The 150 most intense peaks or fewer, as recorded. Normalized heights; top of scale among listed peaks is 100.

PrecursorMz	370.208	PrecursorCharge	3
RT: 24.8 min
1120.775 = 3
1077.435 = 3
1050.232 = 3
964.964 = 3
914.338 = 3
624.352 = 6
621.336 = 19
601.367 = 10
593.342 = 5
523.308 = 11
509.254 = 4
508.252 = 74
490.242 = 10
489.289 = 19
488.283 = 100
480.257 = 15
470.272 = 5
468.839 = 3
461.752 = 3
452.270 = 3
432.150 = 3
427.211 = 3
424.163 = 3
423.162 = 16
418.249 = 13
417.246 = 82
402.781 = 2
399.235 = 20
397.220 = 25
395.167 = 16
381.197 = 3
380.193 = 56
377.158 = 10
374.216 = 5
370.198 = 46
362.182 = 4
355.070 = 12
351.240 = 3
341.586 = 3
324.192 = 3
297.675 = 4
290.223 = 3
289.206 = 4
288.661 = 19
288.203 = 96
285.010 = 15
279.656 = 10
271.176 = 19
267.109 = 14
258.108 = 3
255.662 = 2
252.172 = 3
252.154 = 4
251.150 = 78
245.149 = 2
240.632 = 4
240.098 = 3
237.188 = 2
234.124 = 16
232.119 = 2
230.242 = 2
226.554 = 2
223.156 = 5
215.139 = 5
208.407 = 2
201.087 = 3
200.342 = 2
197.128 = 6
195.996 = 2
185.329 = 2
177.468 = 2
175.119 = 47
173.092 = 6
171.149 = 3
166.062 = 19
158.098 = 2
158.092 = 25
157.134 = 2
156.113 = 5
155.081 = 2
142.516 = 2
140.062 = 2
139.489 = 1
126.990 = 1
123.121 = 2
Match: IHEQIAELR, 99%
PTMs: none
Elemental formula: C48H81N15O15
Theoretical neutral mass: 1107.6037 Da
Intensity explained: 71%
Cleavages seen: 7 of 8
Protein: Coiled coil domain-containing protein (THSYN_13615, A0A2K8U8H0)
Matched peaks: 488.283 is y4, 288.203 is y2, 417.246 is y3, 251.150 is b2, 508.252 is b4, 380.193 is b3, 175.119 is y1, 158.092 is y1-NH3, 399.235 is y3-H2O, 489.289 is y4 iso1, 271.176 is y2-NH3, 621.336 is b5, 395.167 is int. HEQ, 480.257 is a4, 267.109 is int. HE, 418.249 is y3 iso1, 490.242 is b4-H2O, 601.367 is y5, 377.158 is int. HEQ-H2O, 173.092 is int. AE-CO, 223.156 is a2, 593.342 is a5, 470.272 is y4-H2O, 252.154 is b2 iso1, 509.254 is b4 iso1, 362.182 is b3-H2O, 289.206 is y2 iso1, 381.197 is b3 iso1, 240.098 is int. EQ-H2O, 258.108 is int. EQ, 201.087 is int. AE

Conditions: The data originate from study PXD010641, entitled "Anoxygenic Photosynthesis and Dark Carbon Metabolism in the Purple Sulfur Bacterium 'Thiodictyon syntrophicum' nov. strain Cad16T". The analysed material came from Candidatus Thiodictyon syntrophicum str. Cad16. Cell pellets lysed in sodium deoxycholate, sonicated, digested with iST kit; nanoLC C18 column, Q Exactive DDA, label-free quantification with MaxQuant. Sample details: strain: Cad16T; genome: GCA_002813775.1; material: cells from in situ dialysis bag culture; medium: autotrophic Pfennig's medium II; setting: Lake Cadagno chemocline, in situ. Protein cleavage by trypsin. Note that the data were acquired on Q Exactive with HCD fragmentation.